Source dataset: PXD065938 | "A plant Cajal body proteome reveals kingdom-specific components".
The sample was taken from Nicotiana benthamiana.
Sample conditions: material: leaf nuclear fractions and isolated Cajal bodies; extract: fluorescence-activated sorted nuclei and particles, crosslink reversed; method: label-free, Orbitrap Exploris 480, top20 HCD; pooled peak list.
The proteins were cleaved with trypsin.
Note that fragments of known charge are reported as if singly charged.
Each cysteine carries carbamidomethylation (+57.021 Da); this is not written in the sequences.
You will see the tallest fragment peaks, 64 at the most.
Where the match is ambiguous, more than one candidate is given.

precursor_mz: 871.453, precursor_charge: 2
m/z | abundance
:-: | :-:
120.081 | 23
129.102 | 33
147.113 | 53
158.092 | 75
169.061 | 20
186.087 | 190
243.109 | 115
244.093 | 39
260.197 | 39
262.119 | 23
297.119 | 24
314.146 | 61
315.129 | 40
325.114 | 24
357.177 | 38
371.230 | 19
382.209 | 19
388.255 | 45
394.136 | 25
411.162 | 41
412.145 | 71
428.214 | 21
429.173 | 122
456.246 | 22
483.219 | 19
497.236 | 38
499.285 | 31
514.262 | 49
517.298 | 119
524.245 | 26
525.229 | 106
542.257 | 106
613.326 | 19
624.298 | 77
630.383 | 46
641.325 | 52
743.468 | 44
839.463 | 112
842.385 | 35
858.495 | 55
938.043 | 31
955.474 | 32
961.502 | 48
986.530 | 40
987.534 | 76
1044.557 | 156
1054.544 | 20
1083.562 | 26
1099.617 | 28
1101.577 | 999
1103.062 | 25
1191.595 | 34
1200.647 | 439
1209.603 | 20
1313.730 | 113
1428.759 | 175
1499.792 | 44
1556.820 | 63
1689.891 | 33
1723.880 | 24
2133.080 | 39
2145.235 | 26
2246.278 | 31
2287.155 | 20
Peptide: NAGADLVGGEDLIEQIK (0.99)
Formula: C74H124N20O28; Theoretical neutral mass: 1740.8894 Da; Intensity explained: 83%; Bond coverage: 15 of 16; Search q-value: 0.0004; Precursor neutral mass: 1740.891 Da; Order taken from the database: N1-A2
Marked peaks: 147.113 is y1; 260.197 is y2; 388.255 is y3; 517.298 is y4; 630.383 is y5; 743.468 is y6; 858.495 is y7; 987.534 is y8; 1044.557 is y9; 1101.577 is y10; 1200.647 is y11; 1313.730 is y12; 1428.759 is y13; 1499.792 is y14; 1556.820 is y15; 186.087 is b2; 243.109 is b3; 314.146 is b4; 429.173 is b5; 542.257 is b6; 641.325 is b7; 129.102 is y1-H2O; 371.230 is y3-NH3; 499.285 is y4-H2O; 1083.562 is y10-H2O; 169.061 is b2-NH3; 297.119 is b4-NH3; 411.162 is b5-H2O; 412.145 is b5-NH3; 524.245 is b6-H2O; 525.229 is b6-NH3; 624.298 is b7-NH3; 158.092 is a2; 514.262 is a6; 613.326 is a7; 244.093 is int(GAD); 315.129 is int(AGAD); 357.177 is int(GADL)